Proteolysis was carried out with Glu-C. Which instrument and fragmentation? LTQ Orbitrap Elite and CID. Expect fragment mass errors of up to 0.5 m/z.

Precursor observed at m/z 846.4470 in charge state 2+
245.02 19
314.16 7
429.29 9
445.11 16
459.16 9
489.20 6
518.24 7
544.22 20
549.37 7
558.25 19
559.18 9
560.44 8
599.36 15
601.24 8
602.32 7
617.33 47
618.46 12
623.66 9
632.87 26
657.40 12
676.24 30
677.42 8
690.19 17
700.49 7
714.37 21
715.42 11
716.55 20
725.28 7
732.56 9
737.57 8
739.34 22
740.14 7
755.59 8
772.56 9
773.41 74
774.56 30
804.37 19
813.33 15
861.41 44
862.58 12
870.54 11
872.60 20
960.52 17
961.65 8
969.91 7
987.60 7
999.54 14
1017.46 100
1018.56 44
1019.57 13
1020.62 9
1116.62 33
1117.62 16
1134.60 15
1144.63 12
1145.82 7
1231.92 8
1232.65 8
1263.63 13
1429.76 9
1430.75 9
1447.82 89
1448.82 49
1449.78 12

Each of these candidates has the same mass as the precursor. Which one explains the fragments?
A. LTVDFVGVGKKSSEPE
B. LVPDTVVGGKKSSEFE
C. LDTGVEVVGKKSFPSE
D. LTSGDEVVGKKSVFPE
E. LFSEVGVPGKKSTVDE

(A)
Match counts for b and y ions: 18 for A, 2 for B, 5 for C, 6 for D and 9 for E.

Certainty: 99%
What each peak is: [(245.02, "y2"), (676.24, "y6"), (804.37, "y7"), (861.41, "y8"), (960.52, "y9"), (1017.46, "y10"), (1116.62, "y11"), (1263.63, "y12"), (739.34, "y14²⁺"), (314.16, "b3"), (429.29, "b4"), (1144.63, "b11"), (1447.82, "b14"), (773.41, "b15²⁺"), (558.25, "b5-H2O"), (657.40, "b6-H2O"), (714.37, "b7-H2O"), (813.33, "b8-H2O"), (870.54, "b9-H2O"), (1429.76, "b14-H2O"), (1430.75, "b14-NH3"), (999.54, "b10-NH3 or y10-H2O"), (559.18, "b5-H2O isotope"), (677.42, "y6 isotope"), (715.42, "b7-H2O isotope"), (862.58, "y8 isotope"), (961.65, "y9 isotope"), (1018.56, "y10 isotope"), (1117.62, "y11 isotope"), (1145.82, "b11 isotope"), (1448.82, "b14 isotope")]